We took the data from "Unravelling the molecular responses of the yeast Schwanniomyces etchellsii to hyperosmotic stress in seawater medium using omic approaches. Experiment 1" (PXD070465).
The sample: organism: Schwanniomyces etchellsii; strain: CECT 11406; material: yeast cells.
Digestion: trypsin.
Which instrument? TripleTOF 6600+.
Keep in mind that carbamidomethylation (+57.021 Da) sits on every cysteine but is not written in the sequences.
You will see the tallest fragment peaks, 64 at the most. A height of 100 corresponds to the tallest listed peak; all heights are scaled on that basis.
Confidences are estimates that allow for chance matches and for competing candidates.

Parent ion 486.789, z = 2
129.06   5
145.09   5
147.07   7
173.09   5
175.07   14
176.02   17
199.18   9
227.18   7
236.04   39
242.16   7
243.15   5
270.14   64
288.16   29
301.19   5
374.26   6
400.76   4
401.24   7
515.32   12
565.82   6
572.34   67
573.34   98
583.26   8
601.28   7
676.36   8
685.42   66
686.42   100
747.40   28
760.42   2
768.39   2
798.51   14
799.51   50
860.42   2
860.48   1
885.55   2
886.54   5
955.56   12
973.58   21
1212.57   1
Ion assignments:
515.32	y5
572.34	y6
685.42	y7
798.51	y8
885.55	y9
175.07	b2
288.16	b3
401.24	b4
270.14	b3-18
147.07	a2
Call: SSIIGTIGPK
P(correct): 99%
Molecular formula: C43H77N11O14
Calculated mass: 971.5651 Da
Intensity explained: 38%
Bonds covered: 5 of 9
Neutral mass: 971.563 Da